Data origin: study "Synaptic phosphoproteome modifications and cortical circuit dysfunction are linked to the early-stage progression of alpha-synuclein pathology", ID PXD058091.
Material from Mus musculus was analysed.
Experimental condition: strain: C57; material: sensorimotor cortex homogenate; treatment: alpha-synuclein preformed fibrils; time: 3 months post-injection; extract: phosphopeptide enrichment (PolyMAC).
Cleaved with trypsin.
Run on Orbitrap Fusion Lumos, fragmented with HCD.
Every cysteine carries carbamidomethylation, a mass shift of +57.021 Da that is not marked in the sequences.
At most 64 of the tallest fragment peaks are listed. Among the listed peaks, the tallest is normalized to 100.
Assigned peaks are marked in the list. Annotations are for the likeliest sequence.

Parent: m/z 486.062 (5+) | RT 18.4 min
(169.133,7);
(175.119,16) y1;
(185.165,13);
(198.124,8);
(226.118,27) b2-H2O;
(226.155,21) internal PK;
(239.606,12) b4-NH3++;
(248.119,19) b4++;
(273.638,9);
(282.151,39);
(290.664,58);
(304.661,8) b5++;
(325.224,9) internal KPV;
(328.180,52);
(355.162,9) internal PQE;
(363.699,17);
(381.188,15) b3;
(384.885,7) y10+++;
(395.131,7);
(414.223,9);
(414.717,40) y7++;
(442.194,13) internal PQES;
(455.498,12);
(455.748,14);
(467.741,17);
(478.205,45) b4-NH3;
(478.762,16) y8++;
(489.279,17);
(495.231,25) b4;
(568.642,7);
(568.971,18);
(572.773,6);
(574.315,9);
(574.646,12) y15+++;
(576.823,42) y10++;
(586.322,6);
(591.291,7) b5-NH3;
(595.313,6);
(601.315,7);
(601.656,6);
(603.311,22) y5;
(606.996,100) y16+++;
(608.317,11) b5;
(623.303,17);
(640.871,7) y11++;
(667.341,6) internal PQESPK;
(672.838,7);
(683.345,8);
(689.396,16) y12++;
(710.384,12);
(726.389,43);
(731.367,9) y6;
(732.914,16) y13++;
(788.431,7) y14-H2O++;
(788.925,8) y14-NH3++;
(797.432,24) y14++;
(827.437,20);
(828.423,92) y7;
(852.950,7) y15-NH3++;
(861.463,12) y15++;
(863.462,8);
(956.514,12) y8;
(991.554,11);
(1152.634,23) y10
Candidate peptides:
1) KDHNIPQESPKPVKPQGELER: very high, 99%
Calculated monoisotopic mass: 2425.2714 Da; Backbone bonds with an ion: 14 of 20; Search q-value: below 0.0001; From protein: Myosin-10 (Myh10, Q5SV64); Organism: Mus musculus; Order not fixed by the main ion series: K1-H3, P12-V13, G17-E20